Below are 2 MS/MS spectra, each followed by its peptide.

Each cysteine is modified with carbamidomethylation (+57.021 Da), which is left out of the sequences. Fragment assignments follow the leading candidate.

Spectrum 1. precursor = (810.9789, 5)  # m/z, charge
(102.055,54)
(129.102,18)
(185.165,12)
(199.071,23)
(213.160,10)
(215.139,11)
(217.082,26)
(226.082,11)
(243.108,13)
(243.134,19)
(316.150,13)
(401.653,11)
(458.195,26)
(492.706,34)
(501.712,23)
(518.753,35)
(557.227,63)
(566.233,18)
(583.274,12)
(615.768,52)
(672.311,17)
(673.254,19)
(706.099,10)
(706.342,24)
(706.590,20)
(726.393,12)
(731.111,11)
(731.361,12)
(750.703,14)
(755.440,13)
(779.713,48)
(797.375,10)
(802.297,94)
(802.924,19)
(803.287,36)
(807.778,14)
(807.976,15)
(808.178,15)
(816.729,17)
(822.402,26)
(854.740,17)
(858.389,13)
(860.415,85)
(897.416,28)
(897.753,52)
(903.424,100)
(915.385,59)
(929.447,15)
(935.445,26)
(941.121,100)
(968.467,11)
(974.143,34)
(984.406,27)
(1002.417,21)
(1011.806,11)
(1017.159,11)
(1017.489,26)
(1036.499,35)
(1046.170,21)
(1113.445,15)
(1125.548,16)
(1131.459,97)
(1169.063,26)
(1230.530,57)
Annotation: 903.42 y24+++, 941.12 y25+++, 1131.46 b10, 802.30 b7, 860.42 y23+++, 557.23 b10-H2O++, 915.39 b8, 1230.53 b11, 102.06 Imm-E, 615.77 b11++, 779.71 y21+++, 518.75 y9++, 1036.50 y9, 974.14 y26+++, 492.71 b9-H2O++, 984.41 b9-H2O, 1017.49 y27+++ isotope, 822.40 y22+++, 217.08 SE internal, 458.20 b8++, 1169.06 y21++, 501.71 b9++, 199.07 SE-H2O internal, 1046.17 y28+++, 1002.42 b9, 243.13 EL internal, 673.25 b6, 566.23 b10++, 129.10 y1-H2O, 672.31 b12++, 1125.55 y20++, 1113.45 b10-H2O, 750.70 y20+++, 316.15 SEV internal, 243.11 NQ internal, 185.17 VL-CO internal, 583.27 y10++, 215.14 EL-CO internal, 401.65 b7++, 1017.16 y27+++, 213.16 VL internal, 797.38 y14++
Suggested sequence: HSGFEDELSEVLENQSSQAELKEAVEEPSSKDVM(+15.99)EK 0.90
Protein's organism: Homo sapiens
Residues whose order the peaks leave open: H1-D6, S17-K22, E23-E26, P28-K36

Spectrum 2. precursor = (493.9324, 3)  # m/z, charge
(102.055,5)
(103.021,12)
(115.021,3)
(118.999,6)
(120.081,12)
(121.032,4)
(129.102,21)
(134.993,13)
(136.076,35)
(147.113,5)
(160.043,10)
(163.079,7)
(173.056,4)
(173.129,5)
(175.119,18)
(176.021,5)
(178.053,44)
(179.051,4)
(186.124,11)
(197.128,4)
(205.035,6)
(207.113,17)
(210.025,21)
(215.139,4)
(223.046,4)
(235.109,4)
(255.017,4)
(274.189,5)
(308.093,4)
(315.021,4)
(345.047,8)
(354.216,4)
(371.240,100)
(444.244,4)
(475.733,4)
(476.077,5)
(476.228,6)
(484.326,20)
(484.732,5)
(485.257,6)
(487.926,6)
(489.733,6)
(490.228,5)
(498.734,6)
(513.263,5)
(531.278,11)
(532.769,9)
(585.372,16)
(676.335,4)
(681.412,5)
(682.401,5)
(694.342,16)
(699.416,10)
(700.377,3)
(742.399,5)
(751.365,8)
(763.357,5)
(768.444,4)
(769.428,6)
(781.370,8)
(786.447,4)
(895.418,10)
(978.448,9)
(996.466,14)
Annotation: 371.24 b3, 484.33 b4, 175.12 y1, 585.37 b5, 996.47 y8, 120.08 Imm-F, 186.12 b3++, 895.42 y7, 978.45 y8-H2O, 489.73 y8-H2O++, 498.73 y8++, 487.93 parent-H2O+++, 102.06 Imm-E, 354.22 b3-NH3
Suggested sequence: NKKITFEDSEIR 0.90
Protein's organism: Homo sapiens
Residues whose order the peaks leave open: N1-K3, F6-I11

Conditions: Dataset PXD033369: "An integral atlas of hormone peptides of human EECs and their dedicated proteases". The sample is from Homo sapiens. Lysates: urea lysis, methanol/chloroform peptide extraction; supernatants acidified. Reduction/alkylation, Oasis HLB SPE. Nano-LC C18 (Poroshell 50 cm), 95 min gradient, Orbitrap Exploris 480 DDA, stepped HCD. The sample: genotype: CPE knockout. Protease: trypsin. These spectra were measured on Orbitrap Exploris 480.